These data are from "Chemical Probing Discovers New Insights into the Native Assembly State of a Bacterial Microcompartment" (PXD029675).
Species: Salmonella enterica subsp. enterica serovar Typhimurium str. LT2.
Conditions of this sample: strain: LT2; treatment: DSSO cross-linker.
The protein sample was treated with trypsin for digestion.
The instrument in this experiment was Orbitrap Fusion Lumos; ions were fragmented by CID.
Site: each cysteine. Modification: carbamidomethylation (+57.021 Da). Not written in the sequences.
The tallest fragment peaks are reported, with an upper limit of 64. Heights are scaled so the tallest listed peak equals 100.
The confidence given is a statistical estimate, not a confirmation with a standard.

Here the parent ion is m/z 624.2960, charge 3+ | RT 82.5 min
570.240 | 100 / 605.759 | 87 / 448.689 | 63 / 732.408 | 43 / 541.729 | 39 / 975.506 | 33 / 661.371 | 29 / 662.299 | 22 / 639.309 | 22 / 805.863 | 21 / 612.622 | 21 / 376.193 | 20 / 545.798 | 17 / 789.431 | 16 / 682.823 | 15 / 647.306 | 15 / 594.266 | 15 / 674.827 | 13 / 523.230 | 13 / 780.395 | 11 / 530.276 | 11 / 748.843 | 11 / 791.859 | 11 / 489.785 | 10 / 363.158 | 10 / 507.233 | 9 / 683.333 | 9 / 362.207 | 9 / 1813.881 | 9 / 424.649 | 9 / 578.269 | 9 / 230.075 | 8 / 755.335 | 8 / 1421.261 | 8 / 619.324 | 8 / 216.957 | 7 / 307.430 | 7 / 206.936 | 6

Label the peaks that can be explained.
[(570.240, "y11^2"), (605.759, "y12^2"), (448.689, "y9^2"), (732.408, "b6"), (541.729, "y10^2"), (975.506, "b8"), (661.371, "b5"), (662.299, "y13^2"), (805.863, "y15^2"), (376.193, "y4"), (789.431, "b7"), (594.266, "y6"), (523.230, "y5"), (530.276, "b4-H2O"), (363.158, "y7^2"), (362.207, "b3"), (755.335, "y14^2")]

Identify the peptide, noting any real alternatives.
LFTWLAGWGNMAM(ox)SGGR
Probability: 0.90
Lower-ranked matches: LFTWLAGWGNM(ox)AMSGGR (confidence 0.05)
These differ only in where the modification sits.

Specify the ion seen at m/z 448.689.
What appears at m/z 448.689 is y9^2, namely the last 9 residues (GNMAMSGGR), charge 2+.

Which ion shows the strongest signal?
m/z 570.240 represents y11^2, namely the last 11 residues (GWGNMAMSGGR), charge 2+.

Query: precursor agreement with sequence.
The expected m/z is 624.2958, making the error +0.4 ppm.